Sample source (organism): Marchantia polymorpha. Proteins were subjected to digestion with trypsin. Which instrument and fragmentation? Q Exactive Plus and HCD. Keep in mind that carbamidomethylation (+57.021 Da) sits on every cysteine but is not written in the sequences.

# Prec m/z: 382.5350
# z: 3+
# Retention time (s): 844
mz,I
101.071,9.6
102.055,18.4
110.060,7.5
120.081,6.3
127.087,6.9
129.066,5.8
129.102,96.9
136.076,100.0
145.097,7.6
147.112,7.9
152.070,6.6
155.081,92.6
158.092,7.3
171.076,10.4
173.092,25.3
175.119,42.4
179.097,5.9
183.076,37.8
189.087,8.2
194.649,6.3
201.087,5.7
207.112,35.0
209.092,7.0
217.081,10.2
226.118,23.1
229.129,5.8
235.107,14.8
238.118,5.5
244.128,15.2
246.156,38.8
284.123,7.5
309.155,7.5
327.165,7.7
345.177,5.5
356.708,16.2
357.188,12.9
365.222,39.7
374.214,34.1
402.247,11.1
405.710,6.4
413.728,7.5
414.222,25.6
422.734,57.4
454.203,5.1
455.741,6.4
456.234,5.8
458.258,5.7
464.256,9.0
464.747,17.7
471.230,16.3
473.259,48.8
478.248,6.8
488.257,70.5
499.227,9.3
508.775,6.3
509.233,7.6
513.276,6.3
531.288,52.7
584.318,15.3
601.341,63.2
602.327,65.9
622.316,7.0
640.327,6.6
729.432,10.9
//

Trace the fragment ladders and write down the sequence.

Charge 3+ and m/z 382.5350 put the neutral mass of the precursor at 1144.583 Da.

In the y series, reading runs from the C-terminus and begins at water plus a proton (19.018):
y1 175.119: +156.101 = R
y2 246.156: +71.037 = A
y3 374.214: +128.058 = Q
y4 488.257: +114.043 = N
y5 601.341: +113.084 = L/I
y6 729.432: +128.091 = K
From the final y ion to the full peptide (MH+): 416.16 = a gap (residues unknown)

Combined: [416.16 Da]KLNQAR. These steps give only the mass of each gap. Read L as L or I.

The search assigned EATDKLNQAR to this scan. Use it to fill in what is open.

416.16 = EATD (calculated 416.154)
Calculated mass 1144.584 Da; observed 1144.583 Da.

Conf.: almost certain
Explained peaks: y4 (488.257), y5 (601.341), y7++ (422.734), y8++ (473.259), y1 (175.119), y6++ (365.222), y2 (246.156), b2-H2O (183.076), y3 (374.214), y7-NH3++ (414.222), a2 (173.092), a1 (102.055), y8-NH3++ (464.747), y4-NH3 (471.230), y6-NH3++ (356.708), y5-NH3 (584.318), int DK (244.128), y3-NH3 (357.188), y6 (729.432), int TD (217.081), immonium Q (101.071), y8-H2O++ (464.256), int TD-CO (189.087), int TDK-H2O (327.165), b3-H2O (284.123), y7-H2O++ (413.728), y1-NH3 (158.092), b6-H2O (640.327), y9++ (508.775), y3-NH3++ (179.097), y2-NH3 (229.129), b2 (201.087), int TDKL (458.258), int TDK (345.177)